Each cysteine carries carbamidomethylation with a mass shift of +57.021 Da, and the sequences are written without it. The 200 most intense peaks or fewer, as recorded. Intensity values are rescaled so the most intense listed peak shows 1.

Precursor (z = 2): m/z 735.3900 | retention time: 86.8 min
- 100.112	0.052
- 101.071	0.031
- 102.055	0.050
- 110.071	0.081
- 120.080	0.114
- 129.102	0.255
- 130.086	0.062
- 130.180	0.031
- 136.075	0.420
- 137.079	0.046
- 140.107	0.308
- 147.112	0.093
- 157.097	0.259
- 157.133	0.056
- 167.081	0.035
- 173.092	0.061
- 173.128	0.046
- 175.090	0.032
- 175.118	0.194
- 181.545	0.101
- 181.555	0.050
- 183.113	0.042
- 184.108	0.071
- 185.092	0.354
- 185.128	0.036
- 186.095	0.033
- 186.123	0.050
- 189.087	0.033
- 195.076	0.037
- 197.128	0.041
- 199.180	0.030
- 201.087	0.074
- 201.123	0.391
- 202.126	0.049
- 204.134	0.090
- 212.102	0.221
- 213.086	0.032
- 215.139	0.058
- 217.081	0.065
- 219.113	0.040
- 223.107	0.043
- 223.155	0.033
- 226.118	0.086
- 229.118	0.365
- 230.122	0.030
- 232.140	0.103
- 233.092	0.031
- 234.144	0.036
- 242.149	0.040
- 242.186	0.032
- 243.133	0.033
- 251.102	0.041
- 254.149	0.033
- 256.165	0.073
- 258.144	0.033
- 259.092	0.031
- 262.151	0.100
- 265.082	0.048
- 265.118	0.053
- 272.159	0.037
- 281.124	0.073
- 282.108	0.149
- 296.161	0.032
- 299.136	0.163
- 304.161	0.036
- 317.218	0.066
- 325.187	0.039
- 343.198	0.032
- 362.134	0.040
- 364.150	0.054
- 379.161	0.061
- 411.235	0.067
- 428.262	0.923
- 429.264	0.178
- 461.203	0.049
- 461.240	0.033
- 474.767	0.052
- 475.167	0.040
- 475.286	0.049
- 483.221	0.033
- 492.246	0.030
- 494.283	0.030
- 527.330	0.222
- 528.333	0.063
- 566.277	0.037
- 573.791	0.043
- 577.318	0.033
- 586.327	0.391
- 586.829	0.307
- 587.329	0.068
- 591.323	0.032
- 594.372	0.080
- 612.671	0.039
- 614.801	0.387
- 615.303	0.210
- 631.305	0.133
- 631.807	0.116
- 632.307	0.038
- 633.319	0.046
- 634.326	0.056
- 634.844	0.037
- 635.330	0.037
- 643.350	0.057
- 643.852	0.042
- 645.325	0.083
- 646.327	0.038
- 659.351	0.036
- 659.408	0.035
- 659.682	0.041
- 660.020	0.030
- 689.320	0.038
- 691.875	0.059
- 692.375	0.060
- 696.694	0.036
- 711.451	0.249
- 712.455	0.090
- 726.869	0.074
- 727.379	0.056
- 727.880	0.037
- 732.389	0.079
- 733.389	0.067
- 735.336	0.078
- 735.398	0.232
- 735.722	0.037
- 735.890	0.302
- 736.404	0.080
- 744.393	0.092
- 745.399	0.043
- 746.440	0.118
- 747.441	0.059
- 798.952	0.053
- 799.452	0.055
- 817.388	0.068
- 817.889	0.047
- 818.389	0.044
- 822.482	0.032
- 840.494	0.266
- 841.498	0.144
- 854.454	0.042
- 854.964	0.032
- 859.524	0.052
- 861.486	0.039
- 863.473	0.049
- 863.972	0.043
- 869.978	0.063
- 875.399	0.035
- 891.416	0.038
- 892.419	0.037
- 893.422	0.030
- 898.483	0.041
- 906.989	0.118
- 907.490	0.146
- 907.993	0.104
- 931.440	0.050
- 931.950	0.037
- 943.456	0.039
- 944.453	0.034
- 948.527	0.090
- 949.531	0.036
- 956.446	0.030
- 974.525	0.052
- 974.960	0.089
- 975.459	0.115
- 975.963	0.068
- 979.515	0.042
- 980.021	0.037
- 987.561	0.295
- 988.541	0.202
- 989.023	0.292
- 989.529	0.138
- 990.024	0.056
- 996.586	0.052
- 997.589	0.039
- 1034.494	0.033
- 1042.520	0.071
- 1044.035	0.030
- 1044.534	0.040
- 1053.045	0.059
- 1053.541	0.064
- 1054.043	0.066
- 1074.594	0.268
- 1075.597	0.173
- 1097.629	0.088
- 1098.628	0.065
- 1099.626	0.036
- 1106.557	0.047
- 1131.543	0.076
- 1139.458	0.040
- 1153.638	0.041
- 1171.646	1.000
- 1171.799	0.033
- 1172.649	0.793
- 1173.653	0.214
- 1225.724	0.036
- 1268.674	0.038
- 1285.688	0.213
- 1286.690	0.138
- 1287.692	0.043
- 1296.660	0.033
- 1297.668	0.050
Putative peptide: SPNPSFEK(prop)VPVGR (90%)
Formula: C66H104N18O20
Theoretical neutral mass: 1468.7674 Da
Cleavages seen: 11 of 12
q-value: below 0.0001
Stretches of unproven order: P10-V11
Ion assignments: 1171.65 y10 | 428.26 y4 | 1172.65 y10 isotope | 586.33 y10++ | 185.09 b2 | 586.83 y10++ isotope | 987.56 y8 | 1074.59 y9 | 840.49 y7 | 157.10 a2 | 711.45 y6 | 527.33 y5 | 212.10 int(PN) | 1173.65 y10 2nd isotope | 1285.69 y11 | 175.12 y1 | 429.26 y4 isotope | 1075.60 y9 isotope | 299.14 b3 | 282.11 b3-NH3 | 841.50 y7 isotope | 1286.69 y11 isotope | 120.08 imm(F) | 232.14 y2 | 744.39 int(PSFEK(prop)V) | 712.46 y6 isotope | 645.33 int(PSFEK(prop)) | 281.12 b3-H2O | 184.11 int(PN-CO) | 1042.52 b9 | 587.33 y10++ 2nd isotope | 411.24 y4-NH3 | 528.33 y5 isotope | 379.16 b4-NH3 | 692.38 y12++ isotope | 691.88 y12++ | 643.35 y11++ | 364.15 int(SFE) | 102.06 imm(E) | 461.20 int(PSFE) | 1287.69 y11 2nd isotope | 745.40 int(PSFEK(prop)V) isotope | 643.85 y11++ isotope | 197.13 int(VP) | 1153.64 y10-H2O | 943.46 b8 | 1268.67 y11-NH3 | 646.33 int(PSFEK(prop)) isotope | 167.08 b2-H2O | 944.45 b8 isotope | 254.15 int(PVG) | 186.10 b2 isotope | 461.24 int(FEK(prop)) | 483.22 b5 | 577.32 y10-H2O++ | 822.48 y7-H2O | 494.28 y8++

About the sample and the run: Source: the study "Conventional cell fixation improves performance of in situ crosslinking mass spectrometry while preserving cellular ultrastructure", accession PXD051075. Species in the dataset: Escherichia coli and Homo sapiens. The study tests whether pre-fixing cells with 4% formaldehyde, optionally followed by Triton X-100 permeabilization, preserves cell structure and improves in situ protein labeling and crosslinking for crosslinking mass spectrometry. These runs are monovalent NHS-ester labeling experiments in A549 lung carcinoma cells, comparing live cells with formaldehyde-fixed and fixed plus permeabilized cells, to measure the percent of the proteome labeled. The sample: strain: A549; material: cells; treatment: no fixation; dose: 1 mM labeling reagent; time: 30 min labeling; medium: Ham's F-12K with 10% FBS. For digestion, trypsin was used. The instrument was Orbitrap Eclipse, and the fragmentation method was HCD.